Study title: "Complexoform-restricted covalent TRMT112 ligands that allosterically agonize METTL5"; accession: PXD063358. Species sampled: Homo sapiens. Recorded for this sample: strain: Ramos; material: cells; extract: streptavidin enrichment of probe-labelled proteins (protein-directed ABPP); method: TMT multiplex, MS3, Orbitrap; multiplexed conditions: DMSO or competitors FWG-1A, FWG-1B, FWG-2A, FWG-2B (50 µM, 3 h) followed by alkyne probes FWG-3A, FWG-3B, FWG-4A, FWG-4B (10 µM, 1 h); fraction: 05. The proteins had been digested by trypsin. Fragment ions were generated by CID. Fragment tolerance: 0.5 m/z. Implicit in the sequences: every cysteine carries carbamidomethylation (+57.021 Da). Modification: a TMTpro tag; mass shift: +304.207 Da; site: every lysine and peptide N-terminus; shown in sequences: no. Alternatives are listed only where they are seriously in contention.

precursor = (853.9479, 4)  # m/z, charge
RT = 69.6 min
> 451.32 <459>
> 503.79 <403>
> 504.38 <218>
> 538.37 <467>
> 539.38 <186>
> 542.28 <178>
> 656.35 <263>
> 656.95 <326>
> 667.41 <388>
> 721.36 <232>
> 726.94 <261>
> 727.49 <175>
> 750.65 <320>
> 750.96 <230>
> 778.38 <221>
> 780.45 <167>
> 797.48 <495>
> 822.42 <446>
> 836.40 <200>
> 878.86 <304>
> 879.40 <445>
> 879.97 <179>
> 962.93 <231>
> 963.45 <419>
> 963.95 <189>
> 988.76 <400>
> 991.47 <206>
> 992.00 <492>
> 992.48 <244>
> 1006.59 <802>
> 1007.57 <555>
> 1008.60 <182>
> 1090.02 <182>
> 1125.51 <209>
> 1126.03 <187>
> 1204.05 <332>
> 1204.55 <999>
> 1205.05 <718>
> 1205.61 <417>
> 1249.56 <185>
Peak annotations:
451.32 → y1
538.37 → y2
667.41 → y3
780.45 → y4
1006.59 → y6
503.79 → y6++
879.40 → b13++
963.45 → b15++
991.47 → b16++
1090.02 → b18++
1125.51 → b19++
1204.55 → b21++
539.38 → y2 13C
1007.57 → y6 13C
Candidates:
1. SEEETSPLVTHQNPAGPVASAPELESK, 99%
Mass error: -0.9 ppm | Explained intensity: 44% | Cleavages seen: 10 of 26 | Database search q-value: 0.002 | Organism: Homo sapiens | Stretches of unproven order: S1-N13, P14-A15, P17-V18, S20-A21, P22-E23